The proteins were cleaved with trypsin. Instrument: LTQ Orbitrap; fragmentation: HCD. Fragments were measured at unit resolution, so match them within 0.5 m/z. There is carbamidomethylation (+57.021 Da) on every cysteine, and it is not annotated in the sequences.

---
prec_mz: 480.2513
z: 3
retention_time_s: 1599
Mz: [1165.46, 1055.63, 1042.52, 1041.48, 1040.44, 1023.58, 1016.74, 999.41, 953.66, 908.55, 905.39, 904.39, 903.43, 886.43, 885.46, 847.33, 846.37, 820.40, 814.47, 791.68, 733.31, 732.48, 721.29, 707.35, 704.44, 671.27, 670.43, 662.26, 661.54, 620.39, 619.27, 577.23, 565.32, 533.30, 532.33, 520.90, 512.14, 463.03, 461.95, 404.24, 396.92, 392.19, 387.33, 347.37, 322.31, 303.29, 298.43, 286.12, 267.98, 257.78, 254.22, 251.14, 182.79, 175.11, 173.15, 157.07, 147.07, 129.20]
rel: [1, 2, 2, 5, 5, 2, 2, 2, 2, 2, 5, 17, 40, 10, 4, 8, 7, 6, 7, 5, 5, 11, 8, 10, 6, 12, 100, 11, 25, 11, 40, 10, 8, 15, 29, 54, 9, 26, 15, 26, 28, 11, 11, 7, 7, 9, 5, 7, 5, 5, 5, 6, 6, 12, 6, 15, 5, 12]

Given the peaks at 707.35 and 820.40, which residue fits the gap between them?
Peak-to-peak difference 113.05; matches leucine or isoleucine (L/I), residue mass 113.08.

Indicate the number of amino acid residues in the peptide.
It has 13 residues.

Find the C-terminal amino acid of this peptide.
That is arginine (R).

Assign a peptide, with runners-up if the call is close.
VGELHGNLSQTQR [firm]

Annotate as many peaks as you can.
mz,ion
175.11,y1
303.29,y2
404.24,y3
532.33,y4
619.27,y5
732.48,y6
846.37,y7
903.43,y8
1040.44,y9
520.90,y9++
577.23,y10++
670.43,y12++
157.07,b2
707.35,b7
820.40,b8
885.46,y8-H2O
886.43,y8-NH3
1023.58,y9-NH3
661.54,y12-H2O++
129.20,a2
620.39,y5 iso1
733.31,y6 iso1
904.39,y8 iso1

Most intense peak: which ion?
The peak at m/z 670.43 belongs to y12++, i.e. the last 12 residues (GELHGNLSQTQR), charge 2+.

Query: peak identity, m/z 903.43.
Peak at m/z 903.43, assigned y8: the last 8 residues (GNLSQTQR), charge 1+.

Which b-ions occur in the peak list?
b2, b7 and b8.

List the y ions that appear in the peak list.
y1, y2, y3, y4, y5, y6, y7, y8, y9, y10 and y12.